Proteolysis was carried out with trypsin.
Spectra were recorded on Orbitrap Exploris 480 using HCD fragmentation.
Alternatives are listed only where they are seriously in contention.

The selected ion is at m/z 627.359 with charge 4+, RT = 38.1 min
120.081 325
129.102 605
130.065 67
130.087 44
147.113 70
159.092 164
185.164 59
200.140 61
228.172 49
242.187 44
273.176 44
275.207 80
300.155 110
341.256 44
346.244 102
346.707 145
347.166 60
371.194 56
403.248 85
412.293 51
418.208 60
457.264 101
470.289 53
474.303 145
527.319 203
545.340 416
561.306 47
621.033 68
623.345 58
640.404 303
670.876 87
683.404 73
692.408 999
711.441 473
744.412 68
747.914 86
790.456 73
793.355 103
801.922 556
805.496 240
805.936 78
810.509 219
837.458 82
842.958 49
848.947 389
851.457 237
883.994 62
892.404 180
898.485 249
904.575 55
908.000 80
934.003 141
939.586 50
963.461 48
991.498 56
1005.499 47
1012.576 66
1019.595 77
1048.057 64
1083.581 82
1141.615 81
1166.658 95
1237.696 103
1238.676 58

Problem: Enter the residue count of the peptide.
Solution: 23 residues in total.

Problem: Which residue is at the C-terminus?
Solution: K = lysine.

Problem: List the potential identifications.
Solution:
1. KVLADLAVSDEKAFDVIFAQAKK	probable, 90%

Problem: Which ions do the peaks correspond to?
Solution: 692.408 y6, 129.102 y1-H2O, 801.922 b15^2+, 711.441 b7, 545.340 y5, 848.947 y15^2+, 120.081 imm(F), 640.404 b6, 898.485 y16^2+, 805.496 y7, 851.457 b16^2+, 810.509 b8, 527.319 b5, 346.707 y6^2+, 474.303 y4, 934.003 y17^2+, 300.155 int LAD, 1237.696 y11, 346.244 y3, 1166.658 y10, 670.876 b13^2+, 747.914 y13^2+, 403.248 y7^2+, 1083.581 y20^2+, 1141.615 b11, 908.000 b17^2+, 275.207 y2, 1019.595 y9, 683.404 y12^2+, 147.113 y1, 744.412 b14^2+, 1012.576 b10, 1048.057 y19^2+, 200.140 int KA, 418.208 int FAQA, 371.194 int ADLA, 904.575 y8, 412.293 b4, 842.958 b16-NH3^2+, 228.172 b2, 130.087 y1-NH3, 273.176 y5^2+, 341.256 b3

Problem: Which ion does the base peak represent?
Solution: m/z 692.408 corresponds to y6, i.e. the last 6 residues (FAQAKK), charge 1+.

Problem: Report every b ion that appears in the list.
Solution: b2, b3, b4, b5, b6, b7, b8, b10, b11, b13, b14, b15, b16 and b17.

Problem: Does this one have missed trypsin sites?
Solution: 3 missed, following K1, K12 and K22.

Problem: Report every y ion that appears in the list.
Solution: y1, y2, y3, y4, y5, y6, y7, y8, y9, y10, y11, y12, y13, y15, y16, y17, y19 and y20.